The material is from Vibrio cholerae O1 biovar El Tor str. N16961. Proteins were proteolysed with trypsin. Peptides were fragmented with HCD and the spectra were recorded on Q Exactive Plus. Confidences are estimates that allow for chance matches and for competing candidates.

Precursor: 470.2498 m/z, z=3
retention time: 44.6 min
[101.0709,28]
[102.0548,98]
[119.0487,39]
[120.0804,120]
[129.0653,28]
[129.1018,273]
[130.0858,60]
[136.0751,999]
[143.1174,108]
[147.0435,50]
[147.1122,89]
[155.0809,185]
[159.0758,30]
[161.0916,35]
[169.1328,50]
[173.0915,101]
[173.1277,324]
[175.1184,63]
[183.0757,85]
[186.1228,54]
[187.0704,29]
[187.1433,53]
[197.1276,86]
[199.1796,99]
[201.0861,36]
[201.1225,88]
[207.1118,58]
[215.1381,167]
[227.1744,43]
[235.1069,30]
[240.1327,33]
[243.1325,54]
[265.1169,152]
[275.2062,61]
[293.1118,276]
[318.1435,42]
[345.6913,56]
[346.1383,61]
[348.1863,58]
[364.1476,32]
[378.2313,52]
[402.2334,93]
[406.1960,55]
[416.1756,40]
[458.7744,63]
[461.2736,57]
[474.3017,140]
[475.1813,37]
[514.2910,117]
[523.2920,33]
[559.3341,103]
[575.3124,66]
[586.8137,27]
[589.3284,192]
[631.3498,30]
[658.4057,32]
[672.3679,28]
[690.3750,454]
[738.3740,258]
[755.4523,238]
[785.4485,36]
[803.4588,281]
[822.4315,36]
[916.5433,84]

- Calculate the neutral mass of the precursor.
  1407.728 Da, found by subtracting 1.00728 from the m/z and multiplying the difference by 3.

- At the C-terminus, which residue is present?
  That is lysine (K).

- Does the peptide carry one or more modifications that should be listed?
  No reportable modification.

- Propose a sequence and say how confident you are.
  EAYEILTDAQKK
Estimated confidence: almost certain
Close rivals: none

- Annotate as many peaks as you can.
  {"147.1122": "y1 +K", "275.2062": "y2 +K", "474.3017": "y4 +AQ", "589.3284": "y5 +D", "690.3750": "y6 +T", "345.6913": "y6(2+)", "803.4588": "y7 +L", "402.2334": "y7(2+)", "916.5433": "y8 +I", "458.7744": "y8(2+)", "523.2920": "y9(2+) +E", "201.0861": "b2 +EA", "364.1476": "b3 +Y", "129.1018": "y1-H2O", "130.0858": "y1-NH3", "672.3679": "y6-H2O", "785.4485": "y7-H2O", "514.2910": "y9-H2O(2+)", "183.0757": "b2-H2O", "346.1383": "b3-H2O", "475.1813": "b4-H2O", "102.0548": "a1", "173.0915": "a2", "159.0758": "int(DA-CO)", "187.0704": "int(DA)", "187.1433": "int(LT-CO)", "197.1276": "int(LT-H2O)", "199.1796": "int(IL-CO)", "207.1118": "int(AY-CO)", "215.1381": "int(LT)", "227.1744": "int(IL)", "235.1069": "int(AY)", "243.1325": "int(EI)", "265.1169": "int(YE-CO)", "293.1118": "int(YE)", "406.1960": "int(YEI)", "416.1756": "int(TDAQ)", "101.0709": "Q immonium", "136.0751": "Y immonium"}

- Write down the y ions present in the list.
  y1, y2, y4, y5, y6, y7, y8 and y9.